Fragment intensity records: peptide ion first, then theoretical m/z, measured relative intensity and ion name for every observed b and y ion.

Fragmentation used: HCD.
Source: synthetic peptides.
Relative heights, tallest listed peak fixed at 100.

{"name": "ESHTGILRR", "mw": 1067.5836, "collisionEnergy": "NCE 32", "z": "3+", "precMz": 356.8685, "mz": [166.114, 175.119, 217.082, 222.656, 307.708, 331.220, 354.141, 358.232, 426.762, 444.304, 470.278, 512.210, 614.410, 715.457], "int": [1.2, 53.8, 0.7, 2.5, 33.4, 2.4, 2.3, 100.0, 17.2, 5.1, 10.8, 1.0, 6.9, 6.0], "ann": ["y2(2+)", "y1", "b2", "y3(2+)", "y5(2+)", "y2", "b3", "y6(2+)", "y7(2+)", "y3", "y8(2+)", "b5", "y5", "y6"]}

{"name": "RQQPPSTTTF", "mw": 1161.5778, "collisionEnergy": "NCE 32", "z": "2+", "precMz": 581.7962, "mz": [166.086, 267.134, 285.167, 304.169, 347.685, 368.182, 413.226, 448.733, 499.257, 510.278, 607.331, 653.314, 694.363, 750.367, 795.411, 896.458, 997.506], "int": [33.7, 45.5, 8.7, 5.9, 5.7, 1.5, 100.0, 1.5, 3.7, 9.9, 1.1, 4.2, 29.5, 32.7, 38.7, 40.0, 15.9], "ann": ["y1", "y2", "b2", "b5(2+)", "b6(2+)", "y3", "b3", "b8(2+)", "b9(2+)", "b4", "b5", "y6", "b6", "y7", "b7", "b8", "b9"]}

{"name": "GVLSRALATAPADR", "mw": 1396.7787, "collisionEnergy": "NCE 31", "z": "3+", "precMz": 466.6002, "mz": [157.097, 175.119, 181.095, 229.622, 265.140, 270.181, 290.146, 292.679, 315.664, 349.221, 361.183, 384.740, 435.264, 458.236, 513.314, 521.294, 529.273, 564.810, 584.352, 612.341, 621.352, 630.321, 697.436, 701.358, 768.473, 814.442, 869.520, 885.479, 940.557], "int": [11.9, 21.4, 0.3, 38.4, 2.5, 1.8, 2.4, 1.1, 0.4, 0.4, 12.7, 0.8, 0.8, 90.0, 2.0, 2.3, 14.1, 25.9, 9.0, 24.1, 100.0, 16.9, 8.5, 9.4, 11.3, 1.2, 6.2, 1.6, 3.6], "ann": ["b2", "y1", "y3(2+)", "y4(2+)", "y5(2+)", "b3", "y2", "b6(2+)", "y6(2+)", "b7(2+)", "y3", "b8(2+)", "b9(2+)", "y4", "b5", "y10(2+)", "y5", "y11(2+)", "b6", "b13(2+)", "y12(2+)", "y6", "b7", "y7", "b8", "y8", "b9", "y9", "b10"]}

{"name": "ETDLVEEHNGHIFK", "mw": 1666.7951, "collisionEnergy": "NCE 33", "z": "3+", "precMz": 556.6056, "mz": [147.113, 204.136, 231.098, 294.181, 346.124, 407.265, 426.727, 459.209, 491.249, 544.324, 555.770, 601.346, 605.304, 661.846, 715.389, 719.360, 761.352, 769.884, 852.448, 981.490, 1110.533], "int": [61.3, 13.6, 10.1, 52.6, 5.2, 9.8, 31.3, 4.9, 24.3, 6.2, 54.3, 17.0, 100.0, 27.8, 25.3, 38.8, 4.2, 7.6, 20.2, 9.0, 10.9], "ann": ["y1", "y3(2+)", "b2", "y2", "b3", "y3", "y7(2+)", "b4", "y8(2+)", "y4", "y9(2+)", "y5", "y10(2+)", "y11(2+)", "y6", "y12(2+)", "b13(2+)", "y13(2+)", "y7", "y8", "y9"]}

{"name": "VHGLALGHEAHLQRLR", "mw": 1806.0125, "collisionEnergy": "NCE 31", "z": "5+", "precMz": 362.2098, "mz": [175.119, 222.656, 237.135, 274.840, 286.685, 288.203, 294.156, 298.519, 343.227, 387.220, 406.227, 407.240, 411.756, 443.921, 444.304, 447.275, 467.600, 478.277, 511.796, 572.363, 580.326, 608.837, 648.383, 665.379, 685.447, 700.897, 822.506, 893.543], "int": [16.5, 0.4, 32.9, 2.7, 3.5, 5.1, 40.5, 1.5, 15.8, 52.7, 31.7, 17.8, 15.1, 6.0, 0.7, 47.9, 1.2, 22.0, 100.0, 2.8, 9.7, 28.0, 1.1, 3.6, 3.0, 1.9, 0.9, 1.1], "ann": ["y1", "y3(2+)", "b2", "y6(3+)", "y4(2+)", "y2", "b3", "y7(3+)", "y5(2+)", "y9(3+)", "y10(3+)", "b4", "y6(2+)", "y11(3+)", "y3", "y7(2+)", "y12(3+)", "b5", "y8(2+)", "y4", "y9(2+)", "y10(2+)", "b7", "y11(2+)", "y5", "y12(2+)", "y6", "y7"]}

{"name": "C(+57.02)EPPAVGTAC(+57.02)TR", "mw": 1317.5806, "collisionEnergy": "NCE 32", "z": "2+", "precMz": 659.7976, "mz": [175.119, 290.081, 333.155, 387.133, 436.197, 466.735, 507.234, 515.261, 608.282, 654.292, 665.304, 764.372, 835.409, 932.462, 1029.515], "int": [1.8, 7.4, 0.6, 2.2, 0.5, 14.5, 0.7, 100.0, 1.8, 0.5, 16.4, 9.4, 6.8, 19.0, 22.2], "ann": ["y1", "b2", "y6(2+)", "b3", "y3", "y9(2+)", "y4", "y10(2+)", "y5", "b6", "y6", "y7", "y8", "y9", "y10"]}

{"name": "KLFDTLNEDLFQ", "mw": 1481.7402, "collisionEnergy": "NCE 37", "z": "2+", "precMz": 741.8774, "mz": [147.076, 242.186, 294.145, 359.710, 389.255, 407.229, 416.732, 481.253, 504.282, 522.256, 538.767, 605.329, 718.413, 832.456, 961.499, 1076.526, 1189.610, 1336.678], "int": [100.0, 3.2, 53.4, 0.2, 7.8, 0.5, 0.4, 1.1, 13.2, 0.4, 0.2, 7.2, 12.4, 6.4, 4.6, 29.6, 8.1, 1.1], "ann": ["y1", "b2", "y2", "b6(2+)", "b3", "y3", "b7(2+)", "b8(2+)", "b4", "y4", "b9(2+)", "b5", "b6", "b7", "b8", "b9", "b10", "b11"]}

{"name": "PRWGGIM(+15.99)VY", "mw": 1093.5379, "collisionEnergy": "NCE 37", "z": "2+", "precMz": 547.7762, "mz": [182.081, 254.161, 277.645, 281.150, 334.187, 407.705, 428.185, 440.240, 497.262, 554.283, 667.367, 814.403, 913.471, 997.492], "int": [24.7, 11.7, 2.3, 11.1, 9.5, 16.6, 1.1, 2.1, 2.9, 40.5, 100.0, 39.5, 3.3, 0.5], "ann": ["y1", "b2", "b5(2+)", "y2", "b6(2+)", "b7(2+)", "y3", "b3", "b4", "b5", "b6", "b7", "b8", "y8"]}

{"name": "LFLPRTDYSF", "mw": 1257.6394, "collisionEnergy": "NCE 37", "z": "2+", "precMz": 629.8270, "mz": [166.086, 253.118, 261.160, 374.244, 416.182, 627.398, 728.445, 788.357, 843.472, 885.410, 998.494, 1006.536, 1093.568, 1145.563], "int": [35.8, 15.9, 55.1, 1.1, 0.4, 1.5, 0.4, 4.1, 42.0, 100.0, 52.9, 7.0, 5.2, 16.4], "ann": ["y1", "y2", "b2", "b3", "y3", "b5", "b6", "y6", "b7", "y7", "y8", "b8", "b9", "y9"]}

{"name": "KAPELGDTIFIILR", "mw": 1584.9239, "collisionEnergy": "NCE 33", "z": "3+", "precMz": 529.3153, "mz": [175.119, 200.139, 257.689, 270.163, 288.203, 297.192, 298.674, 331.223, 356.187, 387.765, 401.287, 406.711, 426.235, 463.253, 514.371, 536.787, 539.319, 596.340, 661.440, 711.367, 774.524, 812.415, 875.571, 925.499, 990.598, 1047.620, 1072.567, 1185.651], "int": [23.5, 4.4, 3.9, 0.3, 19.0, 0.4, 1.5, 10.8, 1.7, 0.6, 68.2, 10.4, 6.2, 0.4, 54.1, 0.4, 5.3, 2.7, 100.0, 11.2, 6.4, 29.9, 1.2, 12.7, 0.6, 0.5, 3.9, 0.5], "ann": ["y1", "b2", "y4(2+)", "b5(2+)", "y2", "b3", "b6(2+)", "y5(2+)", "b7(2+)", "y6(2+)", "y3", "b8(2+)", "b4", "b9(2+)", "y4", "b10(2+)", "b5", "b6", "y5", "b7", "y6", "b8", "y7", "b9", "y8", "y9", "b10", "b11"]}